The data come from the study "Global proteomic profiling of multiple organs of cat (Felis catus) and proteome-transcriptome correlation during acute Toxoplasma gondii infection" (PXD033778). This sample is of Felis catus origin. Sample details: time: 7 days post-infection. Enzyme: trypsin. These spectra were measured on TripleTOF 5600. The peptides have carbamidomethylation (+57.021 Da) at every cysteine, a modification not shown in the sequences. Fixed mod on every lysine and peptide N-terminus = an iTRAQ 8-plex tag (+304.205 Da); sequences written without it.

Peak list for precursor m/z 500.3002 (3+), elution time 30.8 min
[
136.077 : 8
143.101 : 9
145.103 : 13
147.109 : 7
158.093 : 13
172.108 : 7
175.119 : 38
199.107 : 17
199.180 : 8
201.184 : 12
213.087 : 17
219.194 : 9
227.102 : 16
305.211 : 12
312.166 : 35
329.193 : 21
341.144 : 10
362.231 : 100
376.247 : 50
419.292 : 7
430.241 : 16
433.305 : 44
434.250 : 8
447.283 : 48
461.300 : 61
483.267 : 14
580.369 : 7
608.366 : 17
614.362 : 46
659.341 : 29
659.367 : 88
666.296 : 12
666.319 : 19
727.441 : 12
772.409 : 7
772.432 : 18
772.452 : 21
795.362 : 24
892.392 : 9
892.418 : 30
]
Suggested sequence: AAPDILIATPGR (very strong)
Mods: only the fixed ones
Calculated monoisotopic mass: 1497.8822 Da
Matched intensity: 48%
Bond coverage: 8 of 11
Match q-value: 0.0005
Protein: RNA helicase (DDX27, A0ABI7ZJY4)
Protein's organism: Felis catus
Observed mass: 1497.879 Da
Residues the ladder does not order: P3-D4, I7-A8, P10-G11
Marked peaks: 158.093 y1-NH3, 175.119 y1, 199.107 TP internal, 213.087 PD internal, 305.211 intact tag, 312.166 y3-NH3, 329.193 y3, 376.247 b1, 419.292 a2, 430.241 y4, 447.283 b2, 483.267 y5-H2O, 614.362 y6, 659.367 b4, 727.441 y7, 772.452 b5